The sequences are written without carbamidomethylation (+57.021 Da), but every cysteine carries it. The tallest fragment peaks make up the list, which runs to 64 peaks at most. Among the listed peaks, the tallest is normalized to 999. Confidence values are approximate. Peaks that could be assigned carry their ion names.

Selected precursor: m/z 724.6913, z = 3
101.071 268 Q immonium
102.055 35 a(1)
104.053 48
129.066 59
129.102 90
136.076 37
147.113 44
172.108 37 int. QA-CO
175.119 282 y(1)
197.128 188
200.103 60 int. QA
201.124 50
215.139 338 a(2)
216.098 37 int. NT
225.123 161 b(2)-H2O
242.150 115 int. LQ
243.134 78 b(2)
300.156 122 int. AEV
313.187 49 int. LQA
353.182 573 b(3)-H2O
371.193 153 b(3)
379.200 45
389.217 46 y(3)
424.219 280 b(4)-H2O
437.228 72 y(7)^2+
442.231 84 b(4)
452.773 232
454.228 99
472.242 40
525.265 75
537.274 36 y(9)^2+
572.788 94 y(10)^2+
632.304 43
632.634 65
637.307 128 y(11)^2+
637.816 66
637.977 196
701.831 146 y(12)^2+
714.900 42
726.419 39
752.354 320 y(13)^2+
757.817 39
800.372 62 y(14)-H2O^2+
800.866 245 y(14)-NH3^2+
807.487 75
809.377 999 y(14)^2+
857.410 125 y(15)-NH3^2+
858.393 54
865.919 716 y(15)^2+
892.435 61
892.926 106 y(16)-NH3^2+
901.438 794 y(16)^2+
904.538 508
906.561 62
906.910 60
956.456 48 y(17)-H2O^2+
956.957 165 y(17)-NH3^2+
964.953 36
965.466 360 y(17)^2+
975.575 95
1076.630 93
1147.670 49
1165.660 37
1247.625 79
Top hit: ELQALNTEEAAEQRAEVDR (almost certain, 99%)
Modified residues: none | Elemental formula: C88H146N28O36 | Monoisotopic mass: 2171.0455 Da | Mass error: +3.0 ppm | Bonds covered: 12 of 18 | From protein: Hepatocyte nuclear factor 1-beta (HNF1B, P35680) | Position in protein: 94-112 | Organism: Homo sapiens | Precursor neutral mass: 2171.052 Da | Residues whose order the peaks leave open: E1-L2, A11-E12, Q13-E16, V17-D18

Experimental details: Sample: Homo sapiens. Sample conditions: material: cell line; strain: OVISE. The protein sample was treated with trypsin for digestion. Tandem mass spectra were obtained by HCD.